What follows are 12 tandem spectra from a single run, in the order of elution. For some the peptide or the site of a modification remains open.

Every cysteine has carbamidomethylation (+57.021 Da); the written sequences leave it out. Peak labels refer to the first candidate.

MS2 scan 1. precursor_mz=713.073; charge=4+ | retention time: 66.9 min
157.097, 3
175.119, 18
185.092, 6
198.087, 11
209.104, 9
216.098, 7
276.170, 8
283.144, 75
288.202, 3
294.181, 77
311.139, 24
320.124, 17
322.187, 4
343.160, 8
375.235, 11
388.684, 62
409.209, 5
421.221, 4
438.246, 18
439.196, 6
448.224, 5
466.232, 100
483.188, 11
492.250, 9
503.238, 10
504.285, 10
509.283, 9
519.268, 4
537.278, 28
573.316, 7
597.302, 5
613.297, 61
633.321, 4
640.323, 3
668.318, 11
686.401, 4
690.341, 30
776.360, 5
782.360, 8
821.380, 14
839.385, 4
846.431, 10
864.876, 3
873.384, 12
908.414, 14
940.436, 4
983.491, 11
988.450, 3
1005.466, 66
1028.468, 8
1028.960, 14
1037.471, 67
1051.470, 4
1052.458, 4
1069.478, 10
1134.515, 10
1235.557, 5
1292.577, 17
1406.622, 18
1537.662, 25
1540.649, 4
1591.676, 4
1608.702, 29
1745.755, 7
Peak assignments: no assignments
Peptide: not identified

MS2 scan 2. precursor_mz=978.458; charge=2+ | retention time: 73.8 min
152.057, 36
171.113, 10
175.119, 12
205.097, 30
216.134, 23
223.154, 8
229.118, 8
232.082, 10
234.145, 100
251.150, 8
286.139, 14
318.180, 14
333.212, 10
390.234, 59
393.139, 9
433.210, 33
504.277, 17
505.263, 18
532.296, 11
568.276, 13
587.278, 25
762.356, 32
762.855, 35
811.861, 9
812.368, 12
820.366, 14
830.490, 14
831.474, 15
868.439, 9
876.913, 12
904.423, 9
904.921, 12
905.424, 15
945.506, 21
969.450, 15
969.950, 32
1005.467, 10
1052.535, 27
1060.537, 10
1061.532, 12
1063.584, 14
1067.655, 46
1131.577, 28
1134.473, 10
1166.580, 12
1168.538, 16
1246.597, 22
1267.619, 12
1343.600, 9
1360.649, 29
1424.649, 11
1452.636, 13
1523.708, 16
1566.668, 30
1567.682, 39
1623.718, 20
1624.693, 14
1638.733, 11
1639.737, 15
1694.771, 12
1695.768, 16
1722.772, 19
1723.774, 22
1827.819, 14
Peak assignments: no assignments
Peptide: not identified

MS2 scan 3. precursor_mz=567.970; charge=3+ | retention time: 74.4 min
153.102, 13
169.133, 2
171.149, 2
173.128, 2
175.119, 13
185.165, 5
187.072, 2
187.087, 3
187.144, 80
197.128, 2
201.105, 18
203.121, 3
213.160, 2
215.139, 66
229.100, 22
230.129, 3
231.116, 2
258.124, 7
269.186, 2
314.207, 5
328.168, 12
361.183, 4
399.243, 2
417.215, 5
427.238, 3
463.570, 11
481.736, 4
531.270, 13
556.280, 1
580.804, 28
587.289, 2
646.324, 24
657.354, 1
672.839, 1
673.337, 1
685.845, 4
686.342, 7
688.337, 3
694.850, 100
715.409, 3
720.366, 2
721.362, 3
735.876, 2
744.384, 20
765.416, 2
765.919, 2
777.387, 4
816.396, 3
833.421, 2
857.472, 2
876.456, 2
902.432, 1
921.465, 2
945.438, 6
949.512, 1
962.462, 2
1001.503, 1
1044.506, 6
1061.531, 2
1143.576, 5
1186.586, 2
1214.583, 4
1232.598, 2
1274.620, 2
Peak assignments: no assignments
Peptide: unassigned

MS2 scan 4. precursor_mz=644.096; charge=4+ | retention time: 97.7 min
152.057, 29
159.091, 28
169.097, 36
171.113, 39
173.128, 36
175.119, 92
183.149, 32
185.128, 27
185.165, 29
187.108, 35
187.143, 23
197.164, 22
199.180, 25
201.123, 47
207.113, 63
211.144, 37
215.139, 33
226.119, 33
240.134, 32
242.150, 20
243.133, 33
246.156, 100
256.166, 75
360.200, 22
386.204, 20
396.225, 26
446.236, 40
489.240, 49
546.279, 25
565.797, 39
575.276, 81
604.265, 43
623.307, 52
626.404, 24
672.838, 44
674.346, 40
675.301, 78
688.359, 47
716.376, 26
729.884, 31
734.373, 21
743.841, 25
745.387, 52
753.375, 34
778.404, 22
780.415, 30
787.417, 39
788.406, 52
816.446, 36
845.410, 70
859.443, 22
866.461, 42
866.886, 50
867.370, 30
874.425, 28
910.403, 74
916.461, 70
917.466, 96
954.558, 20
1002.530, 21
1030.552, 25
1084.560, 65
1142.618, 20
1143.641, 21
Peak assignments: 175.12 y1 | 207.11 a2 | 242.15 int VAA | 246.16 y2 | 386.20 int AADK | 446.24 y4 | 575.28 y5 | 674.35 y6 | 734.37 b6 | 745.39 y7 | 874.43 y8 | 1084.56 y10
Peptide: AYKLEEVAADKAAKPLEAVEAEAR with an M+1 precursor
Confidence in the match: 90%

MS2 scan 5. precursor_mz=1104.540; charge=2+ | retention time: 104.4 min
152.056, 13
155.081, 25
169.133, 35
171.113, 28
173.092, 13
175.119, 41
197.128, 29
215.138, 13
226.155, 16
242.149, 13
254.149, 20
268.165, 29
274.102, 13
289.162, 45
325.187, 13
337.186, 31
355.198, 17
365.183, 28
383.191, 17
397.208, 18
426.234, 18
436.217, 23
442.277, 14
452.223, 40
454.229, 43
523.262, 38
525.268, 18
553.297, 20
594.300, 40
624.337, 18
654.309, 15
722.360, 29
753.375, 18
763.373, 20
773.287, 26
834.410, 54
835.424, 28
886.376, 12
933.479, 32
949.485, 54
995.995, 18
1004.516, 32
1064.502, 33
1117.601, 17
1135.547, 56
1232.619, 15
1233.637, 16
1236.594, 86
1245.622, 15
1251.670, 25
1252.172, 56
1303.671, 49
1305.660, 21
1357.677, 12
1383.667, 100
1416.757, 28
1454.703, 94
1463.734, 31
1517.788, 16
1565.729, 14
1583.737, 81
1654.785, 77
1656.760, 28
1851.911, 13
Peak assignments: no assignments
Peptide: no reliable match

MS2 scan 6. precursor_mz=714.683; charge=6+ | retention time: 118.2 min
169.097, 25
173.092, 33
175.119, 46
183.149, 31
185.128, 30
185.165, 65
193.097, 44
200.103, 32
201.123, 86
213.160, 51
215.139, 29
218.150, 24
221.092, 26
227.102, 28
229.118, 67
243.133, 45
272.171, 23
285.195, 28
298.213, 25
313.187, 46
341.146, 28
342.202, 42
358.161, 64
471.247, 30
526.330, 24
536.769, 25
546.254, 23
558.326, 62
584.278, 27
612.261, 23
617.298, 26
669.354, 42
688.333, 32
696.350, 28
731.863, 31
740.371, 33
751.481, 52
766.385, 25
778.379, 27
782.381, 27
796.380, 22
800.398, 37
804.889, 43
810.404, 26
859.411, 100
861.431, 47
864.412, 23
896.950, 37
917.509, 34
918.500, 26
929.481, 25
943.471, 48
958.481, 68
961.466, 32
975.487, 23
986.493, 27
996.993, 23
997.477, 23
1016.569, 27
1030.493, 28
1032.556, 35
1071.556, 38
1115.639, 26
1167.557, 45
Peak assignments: no assignments
Peptide: no peptide assigned
Some peaks fit a peptide that may have been co-isolated: VLEIAPDQAEALEQLAHLNDAAENQR/4 at m/z 715.36, with 175.12 y1 | 213.16 b2 | 342.20 b3 | 617.30 y5 | 688.33 y6 | 1030.49 y9 | 1167.56 y10

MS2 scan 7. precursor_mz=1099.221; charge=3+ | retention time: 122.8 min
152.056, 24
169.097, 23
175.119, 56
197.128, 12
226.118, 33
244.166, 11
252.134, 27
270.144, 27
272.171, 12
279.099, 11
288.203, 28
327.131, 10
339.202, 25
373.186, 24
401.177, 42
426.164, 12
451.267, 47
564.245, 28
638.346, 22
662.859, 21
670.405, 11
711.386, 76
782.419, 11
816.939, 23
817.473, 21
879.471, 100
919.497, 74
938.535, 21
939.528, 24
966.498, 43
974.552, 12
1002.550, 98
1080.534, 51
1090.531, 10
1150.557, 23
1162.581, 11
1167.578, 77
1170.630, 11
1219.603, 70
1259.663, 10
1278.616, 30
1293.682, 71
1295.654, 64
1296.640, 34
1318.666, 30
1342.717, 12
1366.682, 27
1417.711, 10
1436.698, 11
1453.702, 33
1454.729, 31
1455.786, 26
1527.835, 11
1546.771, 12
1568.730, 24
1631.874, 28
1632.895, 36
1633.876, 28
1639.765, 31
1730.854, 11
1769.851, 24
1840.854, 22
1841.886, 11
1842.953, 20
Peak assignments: no assignments
Peptide: unidentified
Some peaks fit a peptide that may have been co-isolated: GFRLPVFGQPATALAEADSAQSNSPAPYYLR/3 at m/z 1098.89, with 175.12 y1 | 288.20 y2 | 451.27 y3 | 670.41 b6 | 711.39 y5 | 782.42 y6 | 817.47 b7 | 879.47 y7 | 966.50 y8 | 1002.55 b9 | 1167.58 y10 | 1366.68 y12 | 1453.70 y13 | 1568.73 y14 | 1639.77 y15

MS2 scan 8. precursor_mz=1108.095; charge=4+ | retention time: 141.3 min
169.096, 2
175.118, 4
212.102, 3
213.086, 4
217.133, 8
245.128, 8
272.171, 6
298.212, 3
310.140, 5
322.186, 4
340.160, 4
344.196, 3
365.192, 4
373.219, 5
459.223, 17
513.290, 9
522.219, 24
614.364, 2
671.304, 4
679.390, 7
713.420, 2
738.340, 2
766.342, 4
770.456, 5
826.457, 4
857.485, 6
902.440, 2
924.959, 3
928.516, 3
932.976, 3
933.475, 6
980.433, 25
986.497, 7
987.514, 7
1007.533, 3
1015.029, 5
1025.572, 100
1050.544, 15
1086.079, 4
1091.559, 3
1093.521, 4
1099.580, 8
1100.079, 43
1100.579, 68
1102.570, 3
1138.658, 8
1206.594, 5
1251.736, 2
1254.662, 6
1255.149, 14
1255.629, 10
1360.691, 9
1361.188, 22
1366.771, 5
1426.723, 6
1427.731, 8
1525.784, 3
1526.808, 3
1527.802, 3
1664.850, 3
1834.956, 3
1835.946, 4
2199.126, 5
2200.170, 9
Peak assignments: no assignments
Peptide: not identified

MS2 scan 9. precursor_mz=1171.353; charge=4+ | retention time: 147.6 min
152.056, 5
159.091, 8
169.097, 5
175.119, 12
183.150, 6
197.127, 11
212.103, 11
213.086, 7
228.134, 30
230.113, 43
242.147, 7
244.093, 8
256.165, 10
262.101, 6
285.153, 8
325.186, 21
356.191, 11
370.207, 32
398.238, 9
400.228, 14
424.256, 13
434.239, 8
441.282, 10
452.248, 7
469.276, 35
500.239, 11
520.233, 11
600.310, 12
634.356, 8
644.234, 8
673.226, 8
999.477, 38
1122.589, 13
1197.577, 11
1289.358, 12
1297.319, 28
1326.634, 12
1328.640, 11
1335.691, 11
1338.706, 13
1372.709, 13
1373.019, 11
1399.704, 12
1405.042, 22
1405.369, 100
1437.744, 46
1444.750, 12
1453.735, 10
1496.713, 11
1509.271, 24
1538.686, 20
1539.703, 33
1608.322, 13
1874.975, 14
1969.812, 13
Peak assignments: no assignments
Peptide: not identified

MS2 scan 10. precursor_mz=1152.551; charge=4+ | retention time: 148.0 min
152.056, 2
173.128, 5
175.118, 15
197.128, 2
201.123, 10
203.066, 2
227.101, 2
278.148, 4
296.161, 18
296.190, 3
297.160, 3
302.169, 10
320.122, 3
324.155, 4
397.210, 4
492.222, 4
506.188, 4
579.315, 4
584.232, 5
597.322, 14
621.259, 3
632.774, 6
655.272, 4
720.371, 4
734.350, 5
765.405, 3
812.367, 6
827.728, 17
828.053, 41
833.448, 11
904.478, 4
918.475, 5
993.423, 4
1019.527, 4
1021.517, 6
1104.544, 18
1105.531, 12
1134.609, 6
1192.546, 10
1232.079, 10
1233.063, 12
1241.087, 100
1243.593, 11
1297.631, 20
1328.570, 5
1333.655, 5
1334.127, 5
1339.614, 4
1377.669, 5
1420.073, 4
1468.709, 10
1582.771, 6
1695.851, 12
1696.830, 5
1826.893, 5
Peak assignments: no assignments
Peptide: not identified

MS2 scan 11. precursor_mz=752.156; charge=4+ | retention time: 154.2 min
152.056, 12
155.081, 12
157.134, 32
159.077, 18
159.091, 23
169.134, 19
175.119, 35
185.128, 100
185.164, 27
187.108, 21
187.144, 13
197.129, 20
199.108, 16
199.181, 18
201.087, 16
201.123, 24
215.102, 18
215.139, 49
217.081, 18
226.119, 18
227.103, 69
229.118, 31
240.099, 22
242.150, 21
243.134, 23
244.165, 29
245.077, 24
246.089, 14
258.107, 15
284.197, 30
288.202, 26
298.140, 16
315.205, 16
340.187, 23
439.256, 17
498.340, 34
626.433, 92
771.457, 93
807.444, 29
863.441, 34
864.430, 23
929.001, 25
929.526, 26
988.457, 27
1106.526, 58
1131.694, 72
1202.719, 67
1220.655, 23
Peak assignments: no assignments
Peptide: none found

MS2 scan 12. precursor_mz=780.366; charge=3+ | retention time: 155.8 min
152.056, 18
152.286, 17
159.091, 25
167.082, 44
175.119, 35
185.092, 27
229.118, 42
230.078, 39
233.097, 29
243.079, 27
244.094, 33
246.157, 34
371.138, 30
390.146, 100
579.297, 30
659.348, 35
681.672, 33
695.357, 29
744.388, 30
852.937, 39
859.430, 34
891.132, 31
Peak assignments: no assignments
Peptide: unknown

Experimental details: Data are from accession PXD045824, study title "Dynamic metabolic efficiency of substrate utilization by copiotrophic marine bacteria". Species listed for the study: Alteromonas macleodii and Ruegeria pomeroyi DSS-3. The sample: strain: DSS-3; material: cells; medium: glucose + acetate. For digestion, trypsin was used. Spectra from Orbitrap Fusion.